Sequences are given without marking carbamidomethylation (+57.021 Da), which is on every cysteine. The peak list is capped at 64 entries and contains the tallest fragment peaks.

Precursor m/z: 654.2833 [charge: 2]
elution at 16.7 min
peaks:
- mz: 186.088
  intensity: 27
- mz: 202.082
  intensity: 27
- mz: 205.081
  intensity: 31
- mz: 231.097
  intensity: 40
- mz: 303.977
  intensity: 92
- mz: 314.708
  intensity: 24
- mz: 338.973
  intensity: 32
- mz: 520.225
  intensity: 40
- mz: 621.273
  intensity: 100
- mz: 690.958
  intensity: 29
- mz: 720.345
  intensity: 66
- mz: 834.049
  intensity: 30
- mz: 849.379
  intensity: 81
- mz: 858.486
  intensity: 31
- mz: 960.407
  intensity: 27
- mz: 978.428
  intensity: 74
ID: SGGQEEVTEEDK [99%]
Formula: C51H82N14O26 | Mass error: -0.3 ppm | Protein: Nesprin-2 (SYNE2, F1MF78) | Taxon: Bos taurus | Residues the ladder does not order: S1-G3, E9-K12
Marked peaks: 621.273 y5+, 849.379 y7+, 978.428 y8+, 720.345 y6+, 520.225 y4+, 231.097 int. TE, 202.082 b3+, 186.088 int. GQ, 960.407 y8-H2O+

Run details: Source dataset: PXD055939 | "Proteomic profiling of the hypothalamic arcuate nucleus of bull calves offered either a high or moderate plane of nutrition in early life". Sample species: Bos taurus. Experimental condition: material: hypothalamic arcuate nucleus. Protein cleavage by trypsin. The peptide ions were fragmented by HCD; the mass spectrometer was Q Exactive HF.